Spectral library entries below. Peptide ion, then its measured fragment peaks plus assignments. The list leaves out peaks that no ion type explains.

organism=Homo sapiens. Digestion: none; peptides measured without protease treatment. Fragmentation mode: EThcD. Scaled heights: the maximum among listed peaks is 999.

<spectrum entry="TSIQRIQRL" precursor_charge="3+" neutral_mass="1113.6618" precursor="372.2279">
<productMz>161.09 335.22 343.22 400.25 407.26 447.26 463.80 498.31 499.31 500.81 507.31 513.32 603.36 669.42 670.44 685.45 716.44 798.50 844.50 997.59 998.61 1000.60</productMz>
<ab>99 267 136 95 172 158 495 91 116 999 385 130 279 272 548 76 457 193 875 93 191 132</ab>
<ann>"a2" "z5 2+" "y5 2+" "z3" "y6 2+" "c4" "y7 2+" "y8-H2O 2+" "z8 2+" "c8 2+" "y8 2+" "z4" "c5" "z5" "z5+H" "y5" "c6" "z6+H" "c7" "z8" "z8+H" "c8"</ann>
</spectrum>
Chance of being right: 99%